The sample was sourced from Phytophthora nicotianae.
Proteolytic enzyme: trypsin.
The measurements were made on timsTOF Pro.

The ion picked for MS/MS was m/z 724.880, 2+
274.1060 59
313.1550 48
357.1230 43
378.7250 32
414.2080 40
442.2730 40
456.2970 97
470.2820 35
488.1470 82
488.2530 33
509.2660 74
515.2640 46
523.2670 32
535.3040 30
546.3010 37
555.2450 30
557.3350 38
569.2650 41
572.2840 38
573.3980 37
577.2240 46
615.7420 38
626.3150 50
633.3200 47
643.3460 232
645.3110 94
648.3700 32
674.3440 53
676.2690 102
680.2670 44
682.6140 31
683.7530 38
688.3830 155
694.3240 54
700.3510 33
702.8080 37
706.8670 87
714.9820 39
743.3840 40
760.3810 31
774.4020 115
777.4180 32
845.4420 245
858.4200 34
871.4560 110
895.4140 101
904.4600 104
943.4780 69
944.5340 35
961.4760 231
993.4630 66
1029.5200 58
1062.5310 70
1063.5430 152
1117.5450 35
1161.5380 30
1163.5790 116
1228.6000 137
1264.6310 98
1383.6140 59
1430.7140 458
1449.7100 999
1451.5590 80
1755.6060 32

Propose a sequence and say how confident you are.
LATTTGQ[+0.9840]SMTPIAR (99%)

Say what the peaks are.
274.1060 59 ?
313.1550 48 ?
357.1230 43 ?
378.7250 32 ?
414.2080 40 ?
442.2730 40 ?
456.2970 97 y4
470.2820 35 ?
488.1470 82 ?
488.2530 33 ?
509.2660 74 ?
515.2640 46 ?
523.2670 32 ?
535.3040 30 ?
546.3010 37 ?
555.2450 30 ?
557.3350 38 y5
569.2650 41 ?
572.2840 38 ?
573.3980 37 ?
577.2240 46 ?
615.7420 38 ?
626.3150 50 ?
633.3200 47 ?
643.3460 232 ?
645.3110 94 ?
648.3700 32 ?
674.3440 53 b7
676.2690 102 ?
680.2670 44 ?
682.6140 31 ?
683.7530 38 ?
688.3830 155 y6
694.3240 54 ?
700.3510 33 ?
702.8080 37 ?
706.8670 87 ?
714.9820 39 ?
743.3840 40 ?
760.3810 31 ?
774.4020 115 ?
777.4180 32 ?
845.4420 245 ?
858.4200 34 ?
871.4560 110 ?
895.4140 101 ?
904.4600 104 y8
943.4780 69 y9-18
944.5340 35 ?
961.4760 231 y9
993.4630 66 b10
1029.5200 58 ?
1062.5310 70 y10
1063.5430 152 ?
1117.5450 35 ?
1161.5380 30 ?
1163.5790 116 y11
1228.6000 137 ?
1264.6310 98 y12
1383.6140 59 ?
1430.7140 458 ?
1449.7100 999 ?
1451.5590 80 ?
1755.6060 32 ?

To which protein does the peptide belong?
Cation-transporting P-type ATPase N-terminal domain-containing protein (L916_05273, W2JFA5), residues 279 to 292; number of other genes with the same peptide: 2.